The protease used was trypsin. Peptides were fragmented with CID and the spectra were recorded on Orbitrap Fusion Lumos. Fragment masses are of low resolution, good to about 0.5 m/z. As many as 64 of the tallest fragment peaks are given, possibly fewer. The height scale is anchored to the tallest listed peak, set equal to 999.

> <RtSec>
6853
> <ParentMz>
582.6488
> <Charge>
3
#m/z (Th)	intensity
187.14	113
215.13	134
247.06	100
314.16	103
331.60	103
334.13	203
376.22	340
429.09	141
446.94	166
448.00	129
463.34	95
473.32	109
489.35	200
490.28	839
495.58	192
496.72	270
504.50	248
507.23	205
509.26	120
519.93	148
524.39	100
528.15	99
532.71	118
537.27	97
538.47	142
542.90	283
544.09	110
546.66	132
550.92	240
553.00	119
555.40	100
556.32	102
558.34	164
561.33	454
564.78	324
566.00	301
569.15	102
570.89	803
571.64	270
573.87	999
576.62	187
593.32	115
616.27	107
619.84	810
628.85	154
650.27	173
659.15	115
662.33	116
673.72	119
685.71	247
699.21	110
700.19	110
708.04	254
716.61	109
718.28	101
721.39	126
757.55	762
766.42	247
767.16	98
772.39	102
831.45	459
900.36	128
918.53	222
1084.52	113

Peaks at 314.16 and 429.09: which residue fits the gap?
The observed gap, 114.93, agrees with the residue mass of aspartate (D), 115.03.

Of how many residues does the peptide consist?
14 amino acid residues.

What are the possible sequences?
{"TLVDPENMLATANK[TMT6plex]": "99%"}

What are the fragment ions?
187.14 → a2
215.13 → b2
314.16 → b3
376.22 → y1
429.09 → b4
489.35 → y7^2
490.28 → y2
507.23 → b9^2
542.90 → b10^2
546.66 → y8^2
561.33 → y3
593.32 → b11^2
619.84 → b12-18^2
628.85 → b12^2
662.33 → y4
685.71 → b13^2
757.55 → y12-18^2
766.42 → y12^2
900.36 → b8
1084.52 → b10

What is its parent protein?
Serine/threonine-protein phosphatase 4 regulatory subunit 3A (PPP4R3A, Q6IN85), residues 454 to 467.

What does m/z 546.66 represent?
That peak, m/z 546.66, is y8^2: the last 8 residues (NMLATANK), charge 2+.

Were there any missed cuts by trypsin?
No missed sites.